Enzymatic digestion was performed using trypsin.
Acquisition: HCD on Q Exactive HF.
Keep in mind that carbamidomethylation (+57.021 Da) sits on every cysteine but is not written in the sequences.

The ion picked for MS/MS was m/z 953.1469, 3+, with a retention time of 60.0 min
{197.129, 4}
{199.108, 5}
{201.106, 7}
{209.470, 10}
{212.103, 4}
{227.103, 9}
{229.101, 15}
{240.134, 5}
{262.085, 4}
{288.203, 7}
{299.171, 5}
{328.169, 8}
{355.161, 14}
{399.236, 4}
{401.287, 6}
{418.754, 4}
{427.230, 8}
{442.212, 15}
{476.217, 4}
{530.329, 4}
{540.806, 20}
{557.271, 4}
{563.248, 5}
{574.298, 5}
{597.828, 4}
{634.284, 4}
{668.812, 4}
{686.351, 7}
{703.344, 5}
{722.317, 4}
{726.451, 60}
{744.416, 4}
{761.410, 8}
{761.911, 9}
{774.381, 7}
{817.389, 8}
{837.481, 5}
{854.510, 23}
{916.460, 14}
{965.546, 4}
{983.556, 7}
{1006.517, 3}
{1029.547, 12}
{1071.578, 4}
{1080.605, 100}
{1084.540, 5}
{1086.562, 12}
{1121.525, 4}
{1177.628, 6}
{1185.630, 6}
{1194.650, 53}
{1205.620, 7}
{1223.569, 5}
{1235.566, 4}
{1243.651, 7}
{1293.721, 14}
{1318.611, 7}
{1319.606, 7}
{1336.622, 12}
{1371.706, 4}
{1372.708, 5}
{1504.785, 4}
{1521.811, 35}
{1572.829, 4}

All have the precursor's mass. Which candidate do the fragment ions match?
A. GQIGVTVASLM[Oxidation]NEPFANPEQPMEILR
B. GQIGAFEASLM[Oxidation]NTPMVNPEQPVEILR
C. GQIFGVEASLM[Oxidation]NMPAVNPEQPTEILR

B fits best.

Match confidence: high, 99%
Labelled peaks:
197.129 → int. PV
199.108 → int. TP
201.106 → int. PM-28
212.103 → int. NP
227.103 → int. PE
229.101 → int. PM
262.085 → int. M[Oxidation]N
288.203 → y2
299.171 → b3
328.169 → int. PMV
355.161 → int. PEQ
399.236 → a5
401.287 → y3
418.754 → y7-18^2
427.230 → b5
442.212 → int. PMVN
476.217 → int. LM[Oxidation]NT
530.329 → y4
540.806 → y9^2
557.271 → b6-17
574.298 → b6
597.828 → y10^2
703.344 → b7
726.451 → y6
761.410 → y13^2
761.911 → y13^2+i
774.381 → b8
837.481 → y7-17
854.510 → y7
965.546 → y8-18
983.556 → y8
1080.605 → y9
1121.525 → b11
1177.628 → y10-17
1194.650 → y10
1235.566 → b12
1293.721 → y11
1318.611 → b13-18
1319.606 → b13-17
1336.622 → b13
1504.785 → y13-17
1521.811 → y13